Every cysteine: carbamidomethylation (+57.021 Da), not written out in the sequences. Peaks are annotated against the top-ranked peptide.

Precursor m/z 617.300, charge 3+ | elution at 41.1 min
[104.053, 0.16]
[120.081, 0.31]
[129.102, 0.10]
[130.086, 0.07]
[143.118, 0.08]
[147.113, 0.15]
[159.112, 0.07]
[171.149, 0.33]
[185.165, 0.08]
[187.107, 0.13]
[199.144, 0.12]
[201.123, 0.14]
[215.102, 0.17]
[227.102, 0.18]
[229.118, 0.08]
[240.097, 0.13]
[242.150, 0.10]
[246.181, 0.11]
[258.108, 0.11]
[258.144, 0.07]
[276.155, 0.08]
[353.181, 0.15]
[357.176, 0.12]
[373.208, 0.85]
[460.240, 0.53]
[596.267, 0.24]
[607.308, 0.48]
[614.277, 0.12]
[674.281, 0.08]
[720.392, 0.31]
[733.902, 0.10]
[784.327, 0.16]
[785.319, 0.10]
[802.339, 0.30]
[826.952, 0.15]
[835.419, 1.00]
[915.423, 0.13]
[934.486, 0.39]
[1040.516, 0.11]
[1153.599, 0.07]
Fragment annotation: Imm-M = 104.05, Imm-F = 120.08, y1-H2O = 129.10, y1-NH3 = 130.09, y1 = 147.11, y3++ = 187.11, internal DL-CO = 201.12, internal VD = 215.10, internal PE = 227.10, internal DL = 229.12, b2-H2O = 240.10, internal QL = 242.15, b2 = 258.11, y2-H2O = 258.14, y2 = 276.16, b3-H2O = 353.18, internal LQD = 357.18, y3 = 373.21, y4 = 460.24, b5-H2O = 596.27, y5 = 607.31, b5 = 614.28, y6 = 720.39, b7-H2O = 784.33, b7-NH3 = 785.32, b7 = 802.34, y7 = 835.42, b8 = 915.42, y8 = 934.49
Candidates:
1) EQLQDMGLVDLFSPEK via the M+1 peak - 90%
Calculated mass: 1847.8975 Da
From protein: Antithrombin-III (SERPINC1, P01008)
Protein's organism: Homo sapiens
Order not fixed by the main ion series: E1-Q2, L3-D5, M6-G7

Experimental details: The sample comes from Homo sapiens. The sample: material: blood plasma; clinical group: obesity; extract: undepleted plasma digest. Enzyme: trypsin. Fragmentation technique: HCD.